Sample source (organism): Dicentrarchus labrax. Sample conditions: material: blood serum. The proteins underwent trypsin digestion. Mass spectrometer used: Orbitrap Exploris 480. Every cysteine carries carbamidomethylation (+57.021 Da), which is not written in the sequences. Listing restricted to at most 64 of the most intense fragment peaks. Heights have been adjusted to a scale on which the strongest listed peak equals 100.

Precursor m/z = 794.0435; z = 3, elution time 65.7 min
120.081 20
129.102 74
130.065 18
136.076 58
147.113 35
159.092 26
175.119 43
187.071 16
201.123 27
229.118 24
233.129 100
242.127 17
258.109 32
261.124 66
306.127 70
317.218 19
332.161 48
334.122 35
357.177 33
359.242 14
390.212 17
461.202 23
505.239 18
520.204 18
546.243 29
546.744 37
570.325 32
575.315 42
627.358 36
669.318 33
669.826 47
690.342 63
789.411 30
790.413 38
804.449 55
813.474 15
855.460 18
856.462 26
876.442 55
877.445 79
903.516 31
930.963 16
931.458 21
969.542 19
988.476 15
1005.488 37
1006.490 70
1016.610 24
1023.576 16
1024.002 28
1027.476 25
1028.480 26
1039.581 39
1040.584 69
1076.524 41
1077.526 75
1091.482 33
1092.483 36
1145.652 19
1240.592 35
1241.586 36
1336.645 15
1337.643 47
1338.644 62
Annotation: 129.102 y(1)-H2O, 147.113 y(1), 159.092 immonium W, 306.127 a(2), 317.218 y(3), 334.122 b(2), 520.204 b(3), 804.449 y(8), 903.516 y(9), 930.963 y(17)^2, 931.458 y(17)^2+i, 1016.610 y(10), 1024.002 y(18)^2, 1145.652 y(11)
Top hit: M(+15.99)WWEDDNNKELVGTTEVAVK
ID confidence: 90%
Other contenders: -
Modified residues: oxidation on M1; Elemental formula: C104H158N26O36S; Precursor error: +1.4 ppm; Intensity explained: 20%; Bonds covered: 8 of 19; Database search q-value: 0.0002; From protein: Ig-like domain-containing protein (A0A8C4IS96); Protein's organism: Dicentrarchus labrax
Likely also present: GEALTEETDVQLPDNM(+15.99)IDGSAR/3 at m/z 793.03, with 175.119 y(1), 187.071 b(2), 258.109 b(3), 390.212 y(4), 505.239 y(5), 1091.482 y(10)